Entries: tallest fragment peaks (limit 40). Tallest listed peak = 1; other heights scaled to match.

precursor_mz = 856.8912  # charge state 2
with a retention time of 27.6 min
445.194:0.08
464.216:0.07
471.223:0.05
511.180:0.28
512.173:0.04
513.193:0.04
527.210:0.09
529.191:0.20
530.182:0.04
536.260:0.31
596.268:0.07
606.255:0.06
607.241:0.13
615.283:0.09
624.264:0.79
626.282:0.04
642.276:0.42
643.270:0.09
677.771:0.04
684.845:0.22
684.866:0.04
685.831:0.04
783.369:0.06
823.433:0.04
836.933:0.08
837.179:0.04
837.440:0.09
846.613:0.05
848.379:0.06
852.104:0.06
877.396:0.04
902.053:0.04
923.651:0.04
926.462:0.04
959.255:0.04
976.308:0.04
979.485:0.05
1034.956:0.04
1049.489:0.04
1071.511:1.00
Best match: DDNPSLPPFERPEAE
Estimated probability: 90%
Formula: C74H109N19O28; Calculated monoisotopic mass: 1711.7689 Da; Error: -0.6 ppm; Share of listed intensity explained: 70%; Backbone bonds with an ion: 6 of 14; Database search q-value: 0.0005; Protein match: Albumin (Alb, P07724); Neutral mass: 1711.768 Da; Order not fixed by the main ion series: D1-N3, P4-S5, F9-R11, P12-A14
Assigned peaks:
445.194:0.08 [y4]
464.216:0.07 [n/a]
471.223:0.05 [int. PPFE]
511.180:0.28 [b5-H2O]
512.173:0.04 [n/a]
513.193:0.04 [n/a]
527.210:0.09 [n/a]
529.191:0.20 [b5]
530.182:0.04 [n/a]
536.260:0.31 [y9(2+)]
596.268:0.07 [n/a]
606.255:0.06 [n/a]
607.241:0.13 [n/a]
615.283:0.09 [n/a]
624.264:0.79 [b6-H2O]
626.282:0.04 [b11-NH3(2+)]
642.276:0.42 [b6]
643.270:0.09 [n/a]
677.771:0.04 [n/a]
684.845:0.22 [y12(2+)]
684.866:0.04 [n/a]
685.831:0.04 [n/a]
783.369:0.06 [b14(2+)]
823.433:0.04 [n/a]
836.933:0.08 [n/a]
837.179:0.04 [n/a]
837.440:0.09 [n/a]
846.613:0.05 [n/a]
848.379:0.06 [prec-NH3(2+)]
852.104:0.06 [n/a]
877.396:0.04 [y7]
902.053:0.04 [n/a]
923.651:0.04 [n/a]
926.462:0.04 [n/a]
959.255:0.04 [n/a]
976.308:0.04 [n/a]
979.485:0.05 [n/a]
1034.956:0.04 [n/a]
1049.489:0.04 [n/a]
1071.511:1.00 [y9]

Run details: The sample derives from Mus musculus. Recorded for this sample: material: plasma; extract: endogenous peptide extract. A protease was not used on the sample before the peptides were measured. The mass spectrometer was timsTOF HT.